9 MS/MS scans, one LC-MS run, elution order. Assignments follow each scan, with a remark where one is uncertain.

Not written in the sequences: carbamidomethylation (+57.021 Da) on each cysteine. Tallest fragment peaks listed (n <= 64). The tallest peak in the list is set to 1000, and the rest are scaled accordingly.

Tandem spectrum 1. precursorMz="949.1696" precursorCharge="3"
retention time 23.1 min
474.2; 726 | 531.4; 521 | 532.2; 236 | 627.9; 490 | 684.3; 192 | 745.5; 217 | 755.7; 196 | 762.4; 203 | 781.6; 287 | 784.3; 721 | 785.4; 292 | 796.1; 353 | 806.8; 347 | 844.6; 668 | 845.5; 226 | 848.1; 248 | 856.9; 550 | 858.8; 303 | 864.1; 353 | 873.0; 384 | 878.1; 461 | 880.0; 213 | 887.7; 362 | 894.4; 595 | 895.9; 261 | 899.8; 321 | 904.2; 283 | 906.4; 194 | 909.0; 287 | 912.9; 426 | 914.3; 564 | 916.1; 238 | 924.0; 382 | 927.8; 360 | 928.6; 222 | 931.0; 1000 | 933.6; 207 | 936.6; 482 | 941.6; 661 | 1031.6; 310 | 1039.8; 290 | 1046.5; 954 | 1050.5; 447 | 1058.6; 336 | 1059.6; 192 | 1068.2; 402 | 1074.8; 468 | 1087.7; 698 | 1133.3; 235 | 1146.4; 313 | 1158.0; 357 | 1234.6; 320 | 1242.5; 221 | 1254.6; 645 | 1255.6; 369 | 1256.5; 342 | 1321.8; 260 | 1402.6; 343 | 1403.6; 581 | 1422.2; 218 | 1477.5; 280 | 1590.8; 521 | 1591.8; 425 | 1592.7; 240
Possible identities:
* AEIEEVLDFSTSVGLPVTLAEIGLDAR picked at isotope +1 (prob. 0.99)
Assignments: [(474.2, "y4"), (531.4, "y5"), (532.2, "y5 13C"), (684.3, "y13^2"), (762.4, "y15^2"), (784.3, "b7"), (785.4, "b7 13C"), (796.1, "b15^2"), (844.6, "b16^2 or y8"), (856.9, "y17^2"), (894.4, "b17^2"), (899.8, "y18^2"), (1046.5, "b9"), (1058.6, "y10"), (1059.6, "y10 13C"), (1087.7, "y21^2"), (1133.3, "b10"), (1158.0, "b22^2"), (1234.6, "b11"), (1242.5, "b24^2"), (1254.6, "y12"), (1255.6, "y12 13C"), (1321.8, "b12"), (1477.5, "b14"), (1590.8, "b15"), (1591.8, "b15 13C")]

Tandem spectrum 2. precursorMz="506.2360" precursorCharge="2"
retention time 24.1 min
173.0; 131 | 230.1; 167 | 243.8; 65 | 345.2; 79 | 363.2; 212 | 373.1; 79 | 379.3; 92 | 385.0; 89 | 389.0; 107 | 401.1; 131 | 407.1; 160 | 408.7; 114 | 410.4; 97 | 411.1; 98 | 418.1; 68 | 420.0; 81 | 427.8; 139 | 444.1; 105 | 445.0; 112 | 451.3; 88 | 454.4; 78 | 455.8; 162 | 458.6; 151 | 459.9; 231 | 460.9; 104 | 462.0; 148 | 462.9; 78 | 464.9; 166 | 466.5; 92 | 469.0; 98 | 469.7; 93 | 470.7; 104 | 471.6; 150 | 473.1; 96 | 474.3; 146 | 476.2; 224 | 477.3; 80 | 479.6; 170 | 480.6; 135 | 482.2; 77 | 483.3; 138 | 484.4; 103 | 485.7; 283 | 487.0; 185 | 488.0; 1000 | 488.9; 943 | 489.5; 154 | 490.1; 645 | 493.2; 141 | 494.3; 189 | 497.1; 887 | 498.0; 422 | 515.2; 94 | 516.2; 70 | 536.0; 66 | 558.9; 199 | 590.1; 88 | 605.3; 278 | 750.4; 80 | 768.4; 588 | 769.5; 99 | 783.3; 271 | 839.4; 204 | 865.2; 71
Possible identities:
* N(+0.98)GAYEITDK (prob. 0.98)
Assignments: [(173.0, "b2"), (345.2, "y3-H2O"), (363.2, "y3"), (407.1, "b4"), (476.2, "y4"), (477.3, "y4 13C"), (497.1, "p-H2O^2"), (605.3, "y5"), (768.4, "y6"), (769.5, "y6 13C"), (839.4, "y7"), (865.2, "b8")]

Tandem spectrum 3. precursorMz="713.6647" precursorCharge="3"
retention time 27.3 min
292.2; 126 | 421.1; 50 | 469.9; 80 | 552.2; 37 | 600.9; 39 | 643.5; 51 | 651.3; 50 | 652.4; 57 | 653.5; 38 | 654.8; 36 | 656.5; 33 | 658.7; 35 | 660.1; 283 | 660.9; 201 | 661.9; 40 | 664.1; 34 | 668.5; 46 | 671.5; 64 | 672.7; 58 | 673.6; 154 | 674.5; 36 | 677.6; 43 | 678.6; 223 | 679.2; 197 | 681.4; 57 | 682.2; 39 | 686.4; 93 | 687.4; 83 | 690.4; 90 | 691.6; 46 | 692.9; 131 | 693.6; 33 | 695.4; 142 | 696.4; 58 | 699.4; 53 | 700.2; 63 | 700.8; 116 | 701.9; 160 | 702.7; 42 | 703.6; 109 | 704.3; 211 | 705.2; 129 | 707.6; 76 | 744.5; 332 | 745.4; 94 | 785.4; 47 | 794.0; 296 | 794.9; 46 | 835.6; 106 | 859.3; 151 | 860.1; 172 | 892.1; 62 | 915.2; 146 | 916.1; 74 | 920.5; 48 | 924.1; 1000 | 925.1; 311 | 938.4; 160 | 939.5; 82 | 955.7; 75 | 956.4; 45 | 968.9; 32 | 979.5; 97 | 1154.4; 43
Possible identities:
* YQEMVN(+0.98)GDYVPSHEVIEK picked at isotope +1 (prob. 0.60)
Assignments: [(292.2, "b2"), (421.1, "b3"), (469.9, "y8^2 or b8^2"), (552.2, "b4"), (651.3, "b5"), (658.7, "y11^2"), (692.9, "b12^2"), (744.5, "y13^2"), (794.0, "y14^2"), (859.3, "y15^2"), (915.2, "y16-H2O^2"), (924.1, "y16^2"), (938.4, "b8 or y8")]

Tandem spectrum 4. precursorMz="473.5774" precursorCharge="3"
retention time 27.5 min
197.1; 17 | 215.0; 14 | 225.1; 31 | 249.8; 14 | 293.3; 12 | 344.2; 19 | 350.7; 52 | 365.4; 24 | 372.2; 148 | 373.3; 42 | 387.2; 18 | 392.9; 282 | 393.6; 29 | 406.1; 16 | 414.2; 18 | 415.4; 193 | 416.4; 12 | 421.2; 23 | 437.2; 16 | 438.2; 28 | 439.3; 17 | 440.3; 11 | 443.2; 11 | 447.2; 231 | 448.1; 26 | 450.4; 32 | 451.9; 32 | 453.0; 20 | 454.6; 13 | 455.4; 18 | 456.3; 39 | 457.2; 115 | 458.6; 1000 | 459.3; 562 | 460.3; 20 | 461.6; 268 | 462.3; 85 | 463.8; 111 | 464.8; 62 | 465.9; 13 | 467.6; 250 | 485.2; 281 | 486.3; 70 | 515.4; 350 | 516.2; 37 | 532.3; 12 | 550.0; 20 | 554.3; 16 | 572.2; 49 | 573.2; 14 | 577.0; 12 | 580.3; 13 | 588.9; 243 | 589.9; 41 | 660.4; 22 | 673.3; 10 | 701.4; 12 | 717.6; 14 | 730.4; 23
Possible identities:
* ELFLSEN(+0.98)SIHTK (prob. 0.65)
Assignments: [(225.1, "b2-H2O"), (350.7, "y6^2"), (372.2, "b3-H2O"), (373.3, "b3-H2O 13C"), (392.9, "y10^3"), (415.4, "y7^2"), (458.6, "y8^2"), (461.6, "b8^2"), (467.6, "p-H2O^3"), (485.2, "b4-H2O"), (486.3, "b4-H2O 13C"), (515.4, "y9^2"), (572.2, "b5-H2O"), (573.2, "b5-H2O 13C"), (588.9, "y10^2")]

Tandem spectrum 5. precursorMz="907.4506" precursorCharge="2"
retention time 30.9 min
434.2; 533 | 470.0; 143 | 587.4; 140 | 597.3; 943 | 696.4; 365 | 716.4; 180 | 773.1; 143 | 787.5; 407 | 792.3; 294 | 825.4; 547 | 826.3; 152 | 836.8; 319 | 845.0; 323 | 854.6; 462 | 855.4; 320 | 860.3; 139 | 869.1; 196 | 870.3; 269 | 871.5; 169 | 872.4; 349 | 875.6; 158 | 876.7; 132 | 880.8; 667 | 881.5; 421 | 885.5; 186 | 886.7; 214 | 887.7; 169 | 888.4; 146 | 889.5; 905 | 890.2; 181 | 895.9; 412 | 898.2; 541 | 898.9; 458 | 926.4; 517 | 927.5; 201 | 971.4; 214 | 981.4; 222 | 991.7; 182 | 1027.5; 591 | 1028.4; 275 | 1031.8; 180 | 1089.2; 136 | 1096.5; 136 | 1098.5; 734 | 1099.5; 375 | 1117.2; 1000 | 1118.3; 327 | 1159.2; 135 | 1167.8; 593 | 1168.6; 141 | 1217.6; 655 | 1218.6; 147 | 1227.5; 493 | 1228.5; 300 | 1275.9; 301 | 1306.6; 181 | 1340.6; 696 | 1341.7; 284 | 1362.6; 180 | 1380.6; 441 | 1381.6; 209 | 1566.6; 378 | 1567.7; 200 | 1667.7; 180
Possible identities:
* VMSGVLEATTEVYN(+0.98)ATK (prob. 0.90)
Assignments: [(434.2, "y4"), (587.4, "b6"), (597.3, "y5"), (696.4, "y6"), (716.4, "b7"), (792.3, "y15^2"), (825.4, "y7"), (826.3, "y7 13C"), (870.3, "b9-H2O"), (871.5, "b9-H2O 13C"), (888.4, "b9"), (898.2, "p-H2O^2"), (926.4, "y8"), (927.5, "y8 13C"), (971.4, "b10-H2O"), (1027.5, "y9"), (1028.4, "y9 13C"), (1098.5, "y10"), (1099.5, "y10 13C"), (1217.6, "b12"), (1218.6, "b12 13C"), (1227.5, "y11"), (1228.5, "y11 13C"), (1340.6, "y12"), (1341.7, "y12 13C"), (1362.6, "b13-H2O"), (1380.6, "b13"), (1381.6, "b13 13C"), (1566.6, "b15"), (1567.7, "b15 13C"), (1667.7, "b16")]

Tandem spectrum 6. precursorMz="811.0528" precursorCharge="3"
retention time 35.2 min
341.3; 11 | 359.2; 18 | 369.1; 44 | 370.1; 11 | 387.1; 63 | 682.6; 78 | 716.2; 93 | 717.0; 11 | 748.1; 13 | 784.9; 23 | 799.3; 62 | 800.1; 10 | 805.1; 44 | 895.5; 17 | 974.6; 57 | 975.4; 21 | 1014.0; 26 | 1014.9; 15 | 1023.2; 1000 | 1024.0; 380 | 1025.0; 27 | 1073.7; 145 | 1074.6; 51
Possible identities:
* N(+0.98)GLTPGTDVTIEWFGEHSEAAAK (prob. 0.55)
Assignments: [(369.1, "b4-H2O"), (370.1, "b4-H2O 13C"), (387.1, "b4"), (682.6, "y19^3"), (716.2, "y20^3"), (805.1, "p-H2O^3"), (974.6, "y18^2"), (1014.0, "y19-H2O^2"), (1023.2, "y19^2"), (1073.7, "y20^2")]

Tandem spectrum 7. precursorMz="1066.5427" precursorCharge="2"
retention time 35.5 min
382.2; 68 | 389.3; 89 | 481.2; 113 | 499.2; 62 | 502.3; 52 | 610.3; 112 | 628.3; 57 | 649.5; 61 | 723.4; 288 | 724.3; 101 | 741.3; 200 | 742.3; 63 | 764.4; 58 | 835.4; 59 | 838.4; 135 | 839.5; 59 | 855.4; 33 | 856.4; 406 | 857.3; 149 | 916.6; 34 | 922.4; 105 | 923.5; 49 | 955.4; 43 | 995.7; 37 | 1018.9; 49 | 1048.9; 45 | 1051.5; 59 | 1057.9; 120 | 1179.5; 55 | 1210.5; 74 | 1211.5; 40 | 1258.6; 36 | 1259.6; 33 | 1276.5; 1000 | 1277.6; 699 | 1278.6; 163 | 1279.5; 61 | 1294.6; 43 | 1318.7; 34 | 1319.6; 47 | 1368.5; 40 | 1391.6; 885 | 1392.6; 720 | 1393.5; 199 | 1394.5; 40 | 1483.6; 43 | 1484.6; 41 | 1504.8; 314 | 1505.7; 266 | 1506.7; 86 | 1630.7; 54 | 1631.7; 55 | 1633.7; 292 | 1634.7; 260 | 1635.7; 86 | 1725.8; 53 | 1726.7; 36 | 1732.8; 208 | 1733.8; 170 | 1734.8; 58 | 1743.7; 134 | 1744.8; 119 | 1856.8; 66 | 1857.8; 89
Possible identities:
* AAGTVVQ(+0.98)LDPQESADFLLEK (prob. 0.99)
Assignments: [(382.2, "b5-H2O"), (389.3, "y3"), (481.2, "b6-H2O"), (499.2, "b6"), (502.3, "y4"), (610.3, "b7-H2O"), (628.3, "b7"), (723.4, "b8-H2O"), (741.3, "b8"), (742.3, "b8 13C"), (764.4, "y6"), (835.4, "y7"), (838.4, "b9-H2O"), (856.4, "b9"), (857.3, "b9 13C"), (922.4, "y8"), (923.5, "y8 13C"), (1051.5, "y9"), (1179.5, "y10"), (1210.5, "b12"), (1211.5, "b12 13C"), (1258.6, "y11-H2O"), (1276.5, "y11"), (1277.6, "y11 13C"), (1368.5, "b14"), (1391.6, "y12"), (1392.6, "y12 13C"), (1483.6, "b15"), (1484.6, "b15 13C"), (1504.8, "y13"), (1505.7, "y13 13C"), (1630.7, "b16"), (1631.7, "b16 13C"), (1633.7, "y14"), (1634.7, "y14 13C"), (1725.8, "b17-H2O"), (1732.8, "y15"), (1733.8, "y15 13C"), (1743.7, "b17"), (1744.8, "b17 13C"), (1856.8, "b18"), (1857.8, "b18 13C")]

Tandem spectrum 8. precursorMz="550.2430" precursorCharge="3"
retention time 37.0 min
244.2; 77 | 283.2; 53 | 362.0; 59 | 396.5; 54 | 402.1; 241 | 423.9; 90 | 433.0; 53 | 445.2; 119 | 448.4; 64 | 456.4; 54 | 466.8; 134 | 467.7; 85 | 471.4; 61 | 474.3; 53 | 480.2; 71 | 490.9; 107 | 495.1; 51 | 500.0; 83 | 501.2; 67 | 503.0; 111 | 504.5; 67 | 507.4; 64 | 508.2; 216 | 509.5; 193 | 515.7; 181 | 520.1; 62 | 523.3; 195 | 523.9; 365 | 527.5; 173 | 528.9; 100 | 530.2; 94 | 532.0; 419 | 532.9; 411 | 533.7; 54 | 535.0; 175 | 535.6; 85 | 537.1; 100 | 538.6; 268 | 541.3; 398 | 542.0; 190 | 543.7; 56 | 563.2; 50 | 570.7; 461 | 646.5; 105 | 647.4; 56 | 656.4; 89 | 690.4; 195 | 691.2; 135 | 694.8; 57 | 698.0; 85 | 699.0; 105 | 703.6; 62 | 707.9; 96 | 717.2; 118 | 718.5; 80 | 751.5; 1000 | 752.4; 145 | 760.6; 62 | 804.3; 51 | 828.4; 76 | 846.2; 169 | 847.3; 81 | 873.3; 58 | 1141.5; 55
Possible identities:
* NEIVAYIEAHMN(+0.98)DE (prob. 0.85)
Assignments: [(244.2, "b2"), (402.1, "b7^2"), (423.9, "y7^2"), (456.4, "b4"), (466.8, "b8^2"), (471.4, "y8-H2O^2"), (480.2, "y8^2"), (570.7, "b10^2"), (646.5, "y5 or y11^2"), (690.4, "b6"), (703.6, "y12^2"), (717.2, "y6"), (751.5, "b13^2"), (828.4, "y7-H2O"), (846.2, "y7"), (847.3, "y7 13C")]

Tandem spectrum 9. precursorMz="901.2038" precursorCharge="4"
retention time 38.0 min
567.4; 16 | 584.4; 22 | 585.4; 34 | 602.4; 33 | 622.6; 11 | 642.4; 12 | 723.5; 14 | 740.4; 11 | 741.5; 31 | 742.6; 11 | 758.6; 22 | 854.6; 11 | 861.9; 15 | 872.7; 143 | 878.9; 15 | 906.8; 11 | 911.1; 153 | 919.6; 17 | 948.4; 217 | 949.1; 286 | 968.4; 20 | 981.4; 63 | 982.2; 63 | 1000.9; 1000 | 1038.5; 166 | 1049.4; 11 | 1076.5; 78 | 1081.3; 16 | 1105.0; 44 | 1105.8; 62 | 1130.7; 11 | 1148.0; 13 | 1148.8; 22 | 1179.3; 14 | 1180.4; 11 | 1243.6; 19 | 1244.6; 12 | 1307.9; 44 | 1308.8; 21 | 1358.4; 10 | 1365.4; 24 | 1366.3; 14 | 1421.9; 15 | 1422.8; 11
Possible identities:
* ASESNLGVIDPEQVNIMLHGHDPNLAEMIAVASK picked at isotope +2 (prob. 0.90)
Assignments: [(584.4, "b6-H2O"), (585.4, "b6-NH3"), (602.4, "b6"), (741.5, "b8-NH3"), (742.6, "b8-NH3 13C"), (758.6, "b8"), (948.4, "y26^3"), (968.4, "b10-H2O"), (981.4, "y27^3"), (1105.0, "y31^3"), (1307.9, "y24^2"), (1365.4, "y25^2")]

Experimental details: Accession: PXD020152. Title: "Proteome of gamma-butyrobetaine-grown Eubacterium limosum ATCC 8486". Source organism: Eubacterium limosum. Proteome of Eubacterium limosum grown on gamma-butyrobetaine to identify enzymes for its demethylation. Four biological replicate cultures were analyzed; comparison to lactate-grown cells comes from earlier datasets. Sample conditions: strain: ATCC 8486; genome: CP019962.1; material: cells; treatment: gamma-butyrobetaine as growth substrate; dose: 50 mM; medium: defined anaerobic low salt medium. Proteins were cut into peptides with trypsin. For these measurements the instrument was Orbitrap Fusion. Expect fragment mass errors of up to 0.5 m/z.